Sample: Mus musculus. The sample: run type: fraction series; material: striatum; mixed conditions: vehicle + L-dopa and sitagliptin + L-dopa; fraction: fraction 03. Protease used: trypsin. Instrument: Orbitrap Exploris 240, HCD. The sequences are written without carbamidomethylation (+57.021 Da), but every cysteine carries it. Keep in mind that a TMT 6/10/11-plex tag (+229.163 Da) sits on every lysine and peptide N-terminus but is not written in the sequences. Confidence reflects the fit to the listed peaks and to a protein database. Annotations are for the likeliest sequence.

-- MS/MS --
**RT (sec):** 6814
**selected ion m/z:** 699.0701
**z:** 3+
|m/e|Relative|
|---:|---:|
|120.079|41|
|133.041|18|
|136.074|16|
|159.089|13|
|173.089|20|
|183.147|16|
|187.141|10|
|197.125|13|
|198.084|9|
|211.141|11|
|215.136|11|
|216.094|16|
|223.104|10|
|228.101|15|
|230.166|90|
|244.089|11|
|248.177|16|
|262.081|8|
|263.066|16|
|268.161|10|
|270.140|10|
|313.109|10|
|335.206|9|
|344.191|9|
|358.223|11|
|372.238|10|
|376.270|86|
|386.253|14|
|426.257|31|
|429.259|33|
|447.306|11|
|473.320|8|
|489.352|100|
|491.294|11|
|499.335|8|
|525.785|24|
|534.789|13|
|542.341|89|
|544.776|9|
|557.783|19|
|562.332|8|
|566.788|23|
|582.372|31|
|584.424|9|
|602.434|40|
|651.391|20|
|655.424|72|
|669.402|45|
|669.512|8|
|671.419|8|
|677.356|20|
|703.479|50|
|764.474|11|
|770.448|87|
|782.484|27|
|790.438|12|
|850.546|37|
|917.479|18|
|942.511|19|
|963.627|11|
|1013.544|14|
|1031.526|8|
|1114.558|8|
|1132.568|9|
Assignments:
376.270  y1
489.352  y2
602.434  y3
703.479  y4
850.546  y5
963.627  y6
358.223  b1
429.259  b2
542.341  b3
655.424  b4
770.448  b5
917.479  b6
1031.526  b7
1132.568  b8
584.424  y3-H2O
1114.558  b8-H2O
187.141  TL-CO internal
197.125  TL-H2O internal
198.084  NT-H2O internal
215.136  TL internal
216.094  NT internal
262.081  M[Oxidation]N internal
263.066  DM[Oxidation] internal
120.079  immonium F
230.166  tag ion
Ranking:
#1 QALIDM[Oxidation]NTLFTLLK	almost certain
Calculated monoisotopic mass: 2094.2164 Da
Cleavages seen: 13 of 13
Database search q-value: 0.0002
Residues the ladder does not order: none